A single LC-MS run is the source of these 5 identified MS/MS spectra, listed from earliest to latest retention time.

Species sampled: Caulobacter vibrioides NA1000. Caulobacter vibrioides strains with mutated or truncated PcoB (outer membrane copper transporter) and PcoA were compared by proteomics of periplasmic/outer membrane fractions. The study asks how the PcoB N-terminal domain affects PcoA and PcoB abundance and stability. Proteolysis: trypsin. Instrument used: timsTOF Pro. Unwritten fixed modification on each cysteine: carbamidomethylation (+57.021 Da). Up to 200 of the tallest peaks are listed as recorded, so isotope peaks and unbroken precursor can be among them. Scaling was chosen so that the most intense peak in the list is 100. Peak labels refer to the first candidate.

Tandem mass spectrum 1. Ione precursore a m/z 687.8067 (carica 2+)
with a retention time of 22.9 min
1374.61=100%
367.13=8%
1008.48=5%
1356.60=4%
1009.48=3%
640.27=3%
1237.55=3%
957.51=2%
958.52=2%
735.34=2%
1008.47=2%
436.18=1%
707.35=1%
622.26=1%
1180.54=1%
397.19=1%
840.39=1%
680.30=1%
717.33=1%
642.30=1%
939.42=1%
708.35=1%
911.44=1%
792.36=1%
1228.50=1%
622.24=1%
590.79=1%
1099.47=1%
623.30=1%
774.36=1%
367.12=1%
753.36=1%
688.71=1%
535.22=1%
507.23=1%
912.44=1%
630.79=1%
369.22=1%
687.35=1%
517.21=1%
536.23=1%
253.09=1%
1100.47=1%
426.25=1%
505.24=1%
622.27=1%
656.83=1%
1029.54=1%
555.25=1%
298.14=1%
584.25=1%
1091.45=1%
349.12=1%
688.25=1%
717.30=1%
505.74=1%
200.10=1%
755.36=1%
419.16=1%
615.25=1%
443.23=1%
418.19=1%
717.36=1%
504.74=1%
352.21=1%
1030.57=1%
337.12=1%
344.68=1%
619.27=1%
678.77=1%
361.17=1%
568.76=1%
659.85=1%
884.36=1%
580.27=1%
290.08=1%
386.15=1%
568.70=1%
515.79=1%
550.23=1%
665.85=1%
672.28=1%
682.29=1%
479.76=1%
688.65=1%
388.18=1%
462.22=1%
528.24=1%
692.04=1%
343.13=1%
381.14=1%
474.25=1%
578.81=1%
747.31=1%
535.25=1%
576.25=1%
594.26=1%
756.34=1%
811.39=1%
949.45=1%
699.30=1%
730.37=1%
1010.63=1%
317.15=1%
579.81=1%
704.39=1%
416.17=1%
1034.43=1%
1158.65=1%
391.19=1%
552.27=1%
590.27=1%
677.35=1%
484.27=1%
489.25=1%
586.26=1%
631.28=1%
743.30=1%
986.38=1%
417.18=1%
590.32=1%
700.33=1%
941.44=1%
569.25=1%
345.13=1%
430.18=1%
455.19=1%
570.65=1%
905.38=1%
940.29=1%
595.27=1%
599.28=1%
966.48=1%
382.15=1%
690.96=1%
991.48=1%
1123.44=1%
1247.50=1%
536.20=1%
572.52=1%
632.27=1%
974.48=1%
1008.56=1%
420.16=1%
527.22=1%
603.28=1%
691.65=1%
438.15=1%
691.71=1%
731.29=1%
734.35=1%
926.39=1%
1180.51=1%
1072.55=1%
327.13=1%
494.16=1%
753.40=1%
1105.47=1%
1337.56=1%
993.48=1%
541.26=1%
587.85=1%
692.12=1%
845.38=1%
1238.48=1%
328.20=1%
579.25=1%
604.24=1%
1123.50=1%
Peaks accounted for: y3+ +CEK = 436.18 | y5+ +GF = 640.27 | y6+ +I = 753.36 | y7+ +S = 840.39 | y8+ +A = 911.44 | y9+ +P = 1008.48 | y9++ = 504.74 | y10+ +D = 1123.50 | y11+ +G = 1180.54 | y12+ +G = 1237.55 | y12++ = 619.27 | b4+ = 367.13 | b6+ +PA = 535.22 | b7+ +S = 622.26 | b8+ +I = 735.34 | b9+ +G = 792.36 | b10+ +F = 939.42 | b11+ +C = 1099.47 | b11++ = 550.23 | b12+ +E = 1228.50 | y3-NH3+ = 419.16 | b4-H2O+ = 349.12 | b6-H2O+ = 517.21 | b7-H2O+ = 604.24 | b8-H2O+ = 717.33 | b9-H2O+ = 774.36 | a7+ = 594.26 | a8+ = 707.35 | prec+ = 1374.61 | y3-NH3+ 13C = 420.16 | a8+ 13C = 708.35 | y8+ 13C = 912.44 | y9+ 13C = 1009.48 | b11+ 13C = 1100.47
Call: HGGDPASIGFCEK, fairly high, 90%
Precursor error: -3.3 ppm; Bond coverage: 12 of 12; Cleavage: one end was not made by the enzyme

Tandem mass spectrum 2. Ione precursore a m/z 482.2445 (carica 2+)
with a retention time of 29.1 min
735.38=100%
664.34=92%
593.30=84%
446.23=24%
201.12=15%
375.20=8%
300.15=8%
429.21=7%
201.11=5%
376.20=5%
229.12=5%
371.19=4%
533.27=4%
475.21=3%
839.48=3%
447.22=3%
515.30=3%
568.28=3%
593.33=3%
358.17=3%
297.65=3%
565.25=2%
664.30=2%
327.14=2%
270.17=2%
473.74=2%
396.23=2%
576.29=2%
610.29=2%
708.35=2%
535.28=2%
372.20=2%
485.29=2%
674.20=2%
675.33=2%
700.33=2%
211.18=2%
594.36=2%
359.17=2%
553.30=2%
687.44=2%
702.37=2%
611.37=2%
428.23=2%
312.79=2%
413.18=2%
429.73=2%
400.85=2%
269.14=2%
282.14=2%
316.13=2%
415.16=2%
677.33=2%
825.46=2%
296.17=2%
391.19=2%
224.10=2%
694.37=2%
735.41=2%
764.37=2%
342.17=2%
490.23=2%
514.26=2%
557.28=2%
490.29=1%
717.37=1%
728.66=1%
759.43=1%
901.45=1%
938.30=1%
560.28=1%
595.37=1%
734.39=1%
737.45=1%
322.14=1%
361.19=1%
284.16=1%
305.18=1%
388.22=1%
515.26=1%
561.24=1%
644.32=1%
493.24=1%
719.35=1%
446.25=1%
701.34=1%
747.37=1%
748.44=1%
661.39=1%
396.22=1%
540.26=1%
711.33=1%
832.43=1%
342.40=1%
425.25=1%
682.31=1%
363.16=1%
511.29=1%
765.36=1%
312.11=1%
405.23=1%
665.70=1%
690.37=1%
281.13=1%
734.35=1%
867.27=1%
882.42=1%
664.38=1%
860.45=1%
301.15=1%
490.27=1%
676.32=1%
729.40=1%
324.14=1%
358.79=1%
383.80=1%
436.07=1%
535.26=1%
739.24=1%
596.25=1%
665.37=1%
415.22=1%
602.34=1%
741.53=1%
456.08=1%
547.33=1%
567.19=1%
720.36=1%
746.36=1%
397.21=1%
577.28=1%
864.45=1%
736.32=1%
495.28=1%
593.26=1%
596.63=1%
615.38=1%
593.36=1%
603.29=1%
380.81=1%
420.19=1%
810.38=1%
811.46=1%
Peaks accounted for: y3+ +AER = 375.20 | y4+ +A = 446.23 | y5+ +F = 593.30 | y6+ +A = 664.34 | y7+ +A = 735.38 | b2+ +DL = 229.12 | b3+ +A = 300.15 | b4+ +A = 371.19 | y3-NH3+ = 358.17 | y4-H2O+ = 428.23 | y4-NH3+ = 429.21 | y7-H2O+ = 717.37 | b3-H2O+ = 282.14 | a2+ = 201.12 | AAFA internal = 361.19 | b4+ 13C = 372.20
Call: DLAAFAAER, high, 99%
Precursor error: -8.0 ppm; Bond coverage: 5 of 8; Cleavage: one end was not made by the enzyme

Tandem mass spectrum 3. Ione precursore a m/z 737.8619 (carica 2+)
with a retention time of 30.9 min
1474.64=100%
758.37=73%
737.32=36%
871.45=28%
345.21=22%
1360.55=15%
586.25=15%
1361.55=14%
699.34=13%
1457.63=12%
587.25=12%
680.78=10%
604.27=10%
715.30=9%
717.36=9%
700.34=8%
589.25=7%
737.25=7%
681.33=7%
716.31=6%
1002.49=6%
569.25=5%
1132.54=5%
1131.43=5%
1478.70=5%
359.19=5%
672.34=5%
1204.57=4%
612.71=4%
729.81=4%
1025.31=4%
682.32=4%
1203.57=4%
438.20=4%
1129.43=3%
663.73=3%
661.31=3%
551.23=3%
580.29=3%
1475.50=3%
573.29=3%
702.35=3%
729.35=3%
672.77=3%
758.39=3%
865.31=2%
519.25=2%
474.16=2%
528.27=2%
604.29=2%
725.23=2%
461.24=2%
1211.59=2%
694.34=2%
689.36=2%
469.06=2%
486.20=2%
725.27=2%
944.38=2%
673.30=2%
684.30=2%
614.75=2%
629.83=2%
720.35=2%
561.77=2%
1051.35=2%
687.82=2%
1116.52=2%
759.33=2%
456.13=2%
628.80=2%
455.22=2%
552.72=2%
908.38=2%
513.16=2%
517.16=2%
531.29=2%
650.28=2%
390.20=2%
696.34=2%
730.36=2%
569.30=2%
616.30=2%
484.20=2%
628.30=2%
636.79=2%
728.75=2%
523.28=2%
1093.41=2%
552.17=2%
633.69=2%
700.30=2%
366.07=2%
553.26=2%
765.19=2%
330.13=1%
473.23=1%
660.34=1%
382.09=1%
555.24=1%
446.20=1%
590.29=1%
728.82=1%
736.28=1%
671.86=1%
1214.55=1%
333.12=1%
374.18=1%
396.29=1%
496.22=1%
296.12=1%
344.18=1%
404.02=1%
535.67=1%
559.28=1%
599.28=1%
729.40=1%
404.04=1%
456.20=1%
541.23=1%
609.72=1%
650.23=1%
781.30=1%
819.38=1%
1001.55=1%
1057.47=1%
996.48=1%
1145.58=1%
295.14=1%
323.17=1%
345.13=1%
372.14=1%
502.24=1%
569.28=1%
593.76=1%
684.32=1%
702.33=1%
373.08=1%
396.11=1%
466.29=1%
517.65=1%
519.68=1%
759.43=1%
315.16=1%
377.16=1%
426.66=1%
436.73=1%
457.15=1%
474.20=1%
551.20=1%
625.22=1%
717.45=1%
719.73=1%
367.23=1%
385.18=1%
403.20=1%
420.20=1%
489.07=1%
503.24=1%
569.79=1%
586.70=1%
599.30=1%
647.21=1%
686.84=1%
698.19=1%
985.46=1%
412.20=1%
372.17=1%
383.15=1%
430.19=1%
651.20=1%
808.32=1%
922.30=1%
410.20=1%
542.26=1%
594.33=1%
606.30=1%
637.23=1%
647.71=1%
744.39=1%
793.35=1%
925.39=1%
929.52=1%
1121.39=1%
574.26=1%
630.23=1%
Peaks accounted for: y4+ = 390.20 | y5+ +E = 519.25 | y6+ +A = 590.29 | y7+ +A = 661.31 | y8+ +P = 758.37 | y9+ +I = 871.45 | y10+ +M = 1002.49 | y11+ +N = 1116.52 | y12+ +S = 1203.57 | b4+ = 359.19 | b5+ +N = 473.23 | b6+ +M = 604.27 | b7+ +I = 717.36 | y10-NH3+ = 985.46 | y12-NH3++ = 593.76 | b5-H2O+ = 455.22 | b7-H2O+ = 699.34 | a7+ = 689.36 | prec-NH3++ = 729.35 | ISN internal = 315.16 | ISNM internal = 446.20 | PAAED internal = 484.20 | PAAEDA internal = 555.24 | b7-H2O+ 13C = 700.34 | y12+ 13C = 1204.57
Call: GTISNMIPAAEDAGK, high, 99%
Precursor error: -2.8 ppm; Bond coverage: 9 of 14; Cleavage: one end was not made by the enzyme

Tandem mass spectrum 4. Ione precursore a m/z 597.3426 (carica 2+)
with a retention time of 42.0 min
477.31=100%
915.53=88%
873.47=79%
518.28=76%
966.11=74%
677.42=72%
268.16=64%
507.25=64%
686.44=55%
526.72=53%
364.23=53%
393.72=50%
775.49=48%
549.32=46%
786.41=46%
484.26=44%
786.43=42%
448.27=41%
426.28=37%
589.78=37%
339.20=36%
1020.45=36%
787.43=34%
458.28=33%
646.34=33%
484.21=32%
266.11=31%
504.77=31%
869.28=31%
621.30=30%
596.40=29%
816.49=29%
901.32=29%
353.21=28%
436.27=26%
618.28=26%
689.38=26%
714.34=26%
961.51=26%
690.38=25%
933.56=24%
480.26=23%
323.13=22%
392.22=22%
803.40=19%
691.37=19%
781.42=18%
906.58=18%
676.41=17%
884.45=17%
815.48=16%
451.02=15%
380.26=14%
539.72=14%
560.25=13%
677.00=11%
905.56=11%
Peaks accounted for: y5+ = 518.28 | y6+ +Q = 646.34 | b3+ +LHL = 364.23 | b4+ +L = 477.31 | b6+ +AQ = 676.41 | b7+ +V = 775.49 | b9+ +GT = 933.56 | b8-NH3+ = 815.48 | b9-H2O+ = 915.53 | b9-H2O++ = 458.28
Call: LHLLAQVGTLE, high, 99%
Precursor error: -9.1 ppm; Bond coverage: 6 of 10; Cleavage: one end was not made by the enzyme

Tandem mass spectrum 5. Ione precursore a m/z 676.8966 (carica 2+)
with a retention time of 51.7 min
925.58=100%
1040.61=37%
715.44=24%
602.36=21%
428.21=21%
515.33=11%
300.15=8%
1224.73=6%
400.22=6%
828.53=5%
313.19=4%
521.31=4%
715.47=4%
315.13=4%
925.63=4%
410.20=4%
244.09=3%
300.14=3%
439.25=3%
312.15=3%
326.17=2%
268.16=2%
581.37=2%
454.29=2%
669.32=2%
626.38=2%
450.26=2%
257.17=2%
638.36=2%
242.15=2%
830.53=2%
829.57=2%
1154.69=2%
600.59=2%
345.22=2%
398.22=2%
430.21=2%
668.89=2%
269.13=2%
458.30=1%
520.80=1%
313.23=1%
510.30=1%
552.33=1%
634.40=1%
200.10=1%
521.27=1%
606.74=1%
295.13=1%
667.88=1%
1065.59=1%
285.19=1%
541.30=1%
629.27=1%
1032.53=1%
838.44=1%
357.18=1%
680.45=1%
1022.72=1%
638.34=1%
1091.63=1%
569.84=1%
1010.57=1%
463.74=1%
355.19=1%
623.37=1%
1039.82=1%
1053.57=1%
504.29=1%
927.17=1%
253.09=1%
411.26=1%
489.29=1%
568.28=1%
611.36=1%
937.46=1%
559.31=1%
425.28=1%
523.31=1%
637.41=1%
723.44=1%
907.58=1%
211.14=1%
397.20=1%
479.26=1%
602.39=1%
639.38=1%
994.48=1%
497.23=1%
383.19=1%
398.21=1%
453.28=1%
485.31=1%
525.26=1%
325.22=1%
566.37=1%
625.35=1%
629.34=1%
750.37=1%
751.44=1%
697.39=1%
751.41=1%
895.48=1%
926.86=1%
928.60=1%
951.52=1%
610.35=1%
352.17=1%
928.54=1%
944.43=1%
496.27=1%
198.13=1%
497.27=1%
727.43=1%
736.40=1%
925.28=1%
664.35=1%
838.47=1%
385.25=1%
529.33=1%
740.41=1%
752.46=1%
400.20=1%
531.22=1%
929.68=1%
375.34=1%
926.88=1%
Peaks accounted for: y3+ +VAR = 345.22 | y4+ +L = 458.30 | y5+ +G = 515.33 | y6+ +S = 602.36 | y7+ +L = 715.44 | y8+ +I = 828.53 | y9+ +P = 925.58 | y10+ +D = 1040.61 | y10++ = 520.80 | y12+ +AL = 1224.73 | b3+ +GAA = 200.10 | b4+ +L = 313.19 | b5+ +D = 428.21 | b6+ +P = 525.26 | b7+ +I = 638.36 | b8+ +L = 751.44 | b9+ +S = 838.47 | b10+ +G = 895.48 | y9-H2O+ = 907.58 | y9-H2O++ = 454.29 | y13-H2O++ = 639.38 | b5-H2O+ = 410.20 | a5+ = 400.22 | a6+ = 497.27 | a7+ = 610.35 | prec-H2O++ = 667.88 | PI internal = 211.14 | ALD internal = 300.15 | LDP internal = 326.17 | ALDP internal = 397.20 | PILS internal = 411.26 | LDPI internal = 439.25 | PILSGL internal = 581.37
Call: GAALDPILSGLVAR, high, 99%
Precursor error: -2.7 ppm; Bond coverage: 10 of 13; Cleavage: one end was not made by the enzyme